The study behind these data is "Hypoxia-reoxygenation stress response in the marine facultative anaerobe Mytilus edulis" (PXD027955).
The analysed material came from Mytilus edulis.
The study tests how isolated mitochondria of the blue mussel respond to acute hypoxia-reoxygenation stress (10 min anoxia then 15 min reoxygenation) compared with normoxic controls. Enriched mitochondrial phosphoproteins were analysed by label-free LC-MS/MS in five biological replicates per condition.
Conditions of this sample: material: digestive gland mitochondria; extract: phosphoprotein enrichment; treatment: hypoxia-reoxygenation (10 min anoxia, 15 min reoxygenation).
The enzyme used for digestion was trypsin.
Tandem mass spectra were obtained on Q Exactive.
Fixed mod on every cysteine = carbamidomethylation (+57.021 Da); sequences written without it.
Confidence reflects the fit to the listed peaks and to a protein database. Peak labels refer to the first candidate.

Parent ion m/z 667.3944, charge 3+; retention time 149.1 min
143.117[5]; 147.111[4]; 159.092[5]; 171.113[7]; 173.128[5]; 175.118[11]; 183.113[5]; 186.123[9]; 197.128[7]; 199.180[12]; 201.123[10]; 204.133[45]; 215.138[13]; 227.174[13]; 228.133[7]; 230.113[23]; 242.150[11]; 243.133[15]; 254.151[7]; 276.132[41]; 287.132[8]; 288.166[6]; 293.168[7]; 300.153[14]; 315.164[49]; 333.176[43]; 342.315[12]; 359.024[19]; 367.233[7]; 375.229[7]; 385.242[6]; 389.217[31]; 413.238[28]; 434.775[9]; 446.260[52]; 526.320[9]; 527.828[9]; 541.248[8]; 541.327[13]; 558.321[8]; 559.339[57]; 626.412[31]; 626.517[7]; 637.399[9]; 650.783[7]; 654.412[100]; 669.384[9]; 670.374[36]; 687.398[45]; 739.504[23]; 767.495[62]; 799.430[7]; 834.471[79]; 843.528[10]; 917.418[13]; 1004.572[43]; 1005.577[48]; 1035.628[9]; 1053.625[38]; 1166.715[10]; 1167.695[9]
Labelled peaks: 143.117 -> internal GL-CO; 147.111 -> y1; 171.113 -> internal GL; 186.123 -> y2-H2O; 197.128 -> internal IT-H2O; 199.180 -> internal LL-CO; 204.133 -> y2; 215.138 -> internal IT; 227.174 -> internal LL; 230.113 -> internal TQ; 242.150 -> internal QL; 243.133 -> internal LE; 276.132 -> internal FQ; 287.132 -> internal TQG; 300.153 -> internal LEG; 315.164 -> y3-H2O; 333.176 -> y3; 385.242 -> internal GLIT; 389.217 -> internal LFQ; 413.238 -> internal LLEG; 434.775 -> b8 2+; 446.260 -> y4; 541.327 -> b5; 559.339 -> y5; 654.412 -> b6; 669.384 -> y6-H2O; 670.374 -> y6-NH3; 687.398 -> y6; 739.504 -> a7; 767.495 -> b7; 834.471 -> y7; 1004.572 -> y9; 1005.577 -> y9 M+1; 1053.625 -> b10; 1166.715 -> b11
Peptide matches: {"KLLEGLITQGLFQLLEGK": "99%"}
Calculated mass: 1999.1718 Da; Error: -5.2 ppm; Bond coverage: 13 of 17; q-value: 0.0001; Source protein: ATPeV1E (MEDL_6893, A0A8S3Q8I9); Organism: Mytilus edulis; Neutral mass: 1999.161 Da